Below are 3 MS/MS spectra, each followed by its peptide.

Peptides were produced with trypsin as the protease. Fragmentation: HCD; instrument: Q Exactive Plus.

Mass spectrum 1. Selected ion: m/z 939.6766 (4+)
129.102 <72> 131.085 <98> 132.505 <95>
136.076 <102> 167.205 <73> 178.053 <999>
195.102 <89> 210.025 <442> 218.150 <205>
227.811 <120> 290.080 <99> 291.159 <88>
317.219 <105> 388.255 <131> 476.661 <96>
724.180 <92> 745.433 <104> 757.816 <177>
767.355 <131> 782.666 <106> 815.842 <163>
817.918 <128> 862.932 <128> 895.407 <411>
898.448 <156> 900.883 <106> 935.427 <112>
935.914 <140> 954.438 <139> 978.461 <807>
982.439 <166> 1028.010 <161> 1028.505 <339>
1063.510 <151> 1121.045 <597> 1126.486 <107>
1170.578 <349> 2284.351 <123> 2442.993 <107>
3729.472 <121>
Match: AGYRDGFGASGSC(+57.02)EVDAVC(+57.02)ATQSGTRAYDNATAAVAK selected as M+1 [very likely, 90%]
Modified residues: carbamidomethylation on C13 and carbamidomethylation on C19 | Measured neutral mass: 3754.677 Da (M+1 peak) | Order not fixed by the main ion series: A1-F7, G8-A9, G11-S12, C13-E14, T21-D29, N30-A33, A36-K37
Annotation: 218.150 [y2]; 317.219 [y3]; 388.255 [y4]; 745.433 [y8]; 862.932 [y17^2+]; 898.448 [y18^2+]; 978.461 [y19^2+]; 1028.010 [y20^2+]; 1063.510 [y21^2+]; 1121.045 [y22^2+]; 1170.578 [y23^2+]; 767.355 [b7]; 895.407 [b9]; 982.439 [b10]; 1126.486 [b12]; 757.816 [b15^2+]; 129.102 [y1-H2O]; 954.438 [a10]; 290.080 [int C(+57.02)E]; 136.076 [Imm-Y]; 1028.505 [y20^2+ 13C]

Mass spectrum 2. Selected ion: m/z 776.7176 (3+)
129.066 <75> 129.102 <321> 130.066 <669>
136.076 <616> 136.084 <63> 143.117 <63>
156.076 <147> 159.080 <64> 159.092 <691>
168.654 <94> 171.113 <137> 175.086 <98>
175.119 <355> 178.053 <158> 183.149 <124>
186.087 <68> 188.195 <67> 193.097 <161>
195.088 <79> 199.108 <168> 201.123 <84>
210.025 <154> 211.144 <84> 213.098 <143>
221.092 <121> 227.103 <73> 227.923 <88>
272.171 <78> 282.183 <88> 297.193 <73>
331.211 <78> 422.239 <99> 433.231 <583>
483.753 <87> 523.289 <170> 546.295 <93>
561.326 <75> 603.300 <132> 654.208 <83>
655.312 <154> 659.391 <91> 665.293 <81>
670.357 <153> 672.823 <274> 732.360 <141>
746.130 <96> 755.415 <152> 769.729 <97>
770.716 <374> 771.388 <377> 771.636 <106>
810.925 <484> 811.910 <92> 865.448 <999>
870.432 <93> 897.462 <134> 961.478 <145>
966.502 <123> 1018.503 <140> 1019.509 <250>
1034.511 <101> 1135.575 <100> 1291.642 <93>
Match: TPPAGVFYQGWSATPIANGSLGH [very likely, 90%]
Modified residues: none | Precursor error: -1.1 ppm | Measured neutral mass: 2327.131 Da | Peptide ends: one end was not made by the enzyme | Order not fixed by the main ion series: T1-P2, P3-V6, Y8-Q9, W11-A13, P15-I16, A17-L21
Annotation: 156.076 [y1]; 213.098 [y2]; 655.312 [y7]; 865.448 [y9]; 433.231 [y9^2+]; 966.502 [y10]; 483.753 [y10^2+]; 199.108 [b2]; 523.289 [b6]; 670.357 [b7]; 961.478 [b9]; 1018.503 [b10]; 195.088 [y2-H2O]; 171.113 [a2]; 770.716 [prec-H2O^3+]; 129.066 [int AG]; 183.149 [int PI-CO]; 186.087 [int QG]; 201.123 [int SL]; 211.144 [int PI]; 282.183 [int PIA]; 422.239 [int PPAGV]; 136.076 [Imm-Y]; 159.092 [Imm-W]

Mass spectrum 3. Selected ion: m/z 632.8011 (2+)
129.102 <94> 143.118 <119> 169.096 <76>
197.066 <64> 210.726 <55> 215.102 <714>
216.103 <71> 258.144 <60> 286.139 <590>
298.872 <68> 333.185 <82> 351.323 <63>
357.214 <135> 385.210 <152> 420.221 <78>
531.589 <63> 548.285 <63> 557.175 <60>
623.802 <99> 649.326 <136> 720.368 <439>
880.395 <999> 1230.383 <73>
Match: VDAVC(+57.02)ATQSGTR [near certain, 99%]
Modified residues: carbamidomethylation on C5 | Precursor error: -0.1 ppm | Measured neutral mass: 1263.588 Da | Peptide ends: one end was not made by the enzyme | Order not fixed by the main ion series: V1-D2, G10-R12
Annotation: 333.185 [y3]; 420.221 [y4]; 548.285 [y5]; 649.326 [y6]; 720.368 [y7]; 880.395 [y8]; 215.102 [b2]; 286.139 [b3]; 385.210 [b4]; 258.144 [a3]; 357.214 [a4]; 623.802 [prec-H2O^2+]